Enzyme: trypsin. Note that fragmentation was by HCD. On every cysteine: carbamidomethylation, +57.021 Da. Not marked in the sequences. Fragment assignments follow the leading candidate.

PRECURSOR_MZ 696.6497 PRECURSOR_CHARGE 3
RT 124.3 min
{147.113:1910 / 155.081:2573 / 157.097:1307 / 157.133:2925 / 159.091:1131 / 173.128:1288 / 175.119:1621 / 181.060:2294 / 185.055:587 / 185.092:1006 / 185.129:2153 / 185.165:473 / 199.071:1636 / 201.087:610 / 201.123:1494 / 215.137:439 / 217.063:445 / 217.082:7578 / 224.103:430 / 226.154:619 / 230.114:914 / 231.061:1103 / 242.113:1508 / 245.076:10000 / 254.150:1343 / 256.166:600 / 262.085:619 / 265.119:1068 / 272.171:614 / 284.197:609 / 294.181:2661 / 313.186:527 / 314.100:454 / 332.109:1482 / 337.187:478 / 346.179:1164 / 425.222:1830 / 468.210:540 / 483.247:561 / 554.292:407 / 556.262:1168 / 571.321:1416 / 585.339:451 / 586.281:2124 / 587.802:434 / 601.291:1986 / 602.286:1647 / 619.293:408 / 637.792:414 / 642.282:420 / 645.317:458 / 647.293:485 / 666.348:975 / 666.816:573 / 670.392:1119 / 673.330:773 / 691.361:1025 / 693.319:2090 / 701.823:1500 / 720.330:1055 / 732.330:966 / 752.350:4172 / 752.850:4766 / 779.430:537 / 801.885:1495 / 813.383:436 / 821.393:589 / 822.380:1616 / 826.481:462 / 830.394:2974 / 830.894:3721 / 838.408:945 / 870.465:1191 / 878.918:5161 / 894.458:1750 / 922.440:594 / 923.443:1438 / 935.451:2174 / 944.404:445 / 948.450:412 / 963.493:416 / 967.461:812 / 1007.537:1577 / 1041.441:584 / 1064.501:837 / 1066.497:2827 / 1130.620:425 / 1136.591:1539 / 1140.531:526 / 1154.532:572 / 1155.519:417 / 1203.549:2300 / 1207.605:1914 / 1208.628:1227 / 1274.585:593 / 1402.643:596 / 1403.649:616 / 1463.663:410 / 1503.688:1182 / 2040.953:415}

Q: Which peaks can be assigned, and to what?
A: 147.113 y1+, 294.181 y2+, 425.222 y3+, 556.262 y4+, 693.319 y5+, 935.451 y7+, 1066.497 y8+, 1203.549 y9+, 602.286 y9++, 1274.585 y10+, 637.792 y10++, 1402.643 y12+, 701.823 y12++, 1503.688 y13+, 752.350 y13++, 801.885 y14++, 830.394 y15++, 878.918 y16++, 586.281 y16+++, 922.440 y17++, 245.076 b2+, 332.109 b3+, 821.393 y15-H2O++, 314.100 b3-H2O+, 217.082 a2+, 155.081 int(PG), 157.097 int(GV), 173.128 int(VT-CO), 185.092 int(SP), 201.123 int(VT), 224.103 int(SPG-H2O), 230.114 int(TGA), 242.113 int(SPG), 254.150 int(PGV), 752.850 y13++ M+1, 830.894 y15++ M+1, 1403.649 y12+ M+1

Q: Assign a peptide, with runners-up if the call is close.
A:
1. DESPGVTGAAHMLEHMMFK - very high, 99%